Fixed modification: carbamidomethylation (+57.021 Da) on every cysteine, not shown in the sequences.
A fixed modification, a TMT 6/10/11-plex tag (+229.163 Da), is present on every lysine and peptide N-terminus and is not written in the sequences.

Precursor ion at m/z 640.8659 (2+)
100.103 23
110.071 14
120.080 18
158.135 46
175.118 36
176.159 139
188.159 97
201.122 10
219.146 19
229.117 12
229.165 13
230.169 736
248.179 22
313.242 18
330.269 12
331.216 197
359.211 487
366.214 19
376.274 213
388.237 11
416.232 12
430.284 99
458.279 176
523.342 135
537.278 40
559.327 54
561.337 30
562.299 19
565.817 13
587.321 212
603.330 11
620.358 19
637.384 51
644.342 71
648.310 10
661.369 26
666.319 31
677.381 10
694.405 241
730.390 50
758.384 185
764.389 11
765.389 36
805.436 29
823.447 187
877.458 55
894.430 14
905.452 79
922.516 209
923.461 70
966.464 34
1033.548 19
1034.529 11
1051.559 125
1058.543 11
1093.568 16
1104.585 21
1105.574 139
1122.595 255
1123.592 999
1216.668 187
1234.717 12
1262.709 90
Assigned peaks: cleaved tag (230.17), b1+ (359.21), y4+ (694.41), y1+ (376.27), b3+ (587.32), y6+ (922.52), a1+ (331.22), y5+ (823.45), b5+ (758.38), b2+ (458.28), y2+ (523.34), a2+ (430.28), b6+ (905.45), b4+ (644.34), a6+ (877.46), a3+ (559.33), y3+ (637.38), a5+ (730.39), y5-H2O+ (805.44), y3-NH3+ (620.36), immonium F (120.08), int VE (229.12), y4-NH3+ (677.38), int VE-CO (201.12)
First choice: EVEGNFK
Assignment confidence: secure, 99%
Modified residues: only the fixed ones
Elemental formula: C52[13C]8H95N11[15N]2O17
Monoisotopic mass: 1279.7178 Da
Explained intensity: 57%
Taxon: Nematostella vectensis

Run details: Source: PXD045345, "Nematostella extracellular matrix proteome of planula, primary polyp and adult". The sample derives from Nematostella vectensis. Experimental condition: material: decellularized mesoglea (extracellular matrix). Proteolytic enzyme: trypsin. The data come from Q Exactive.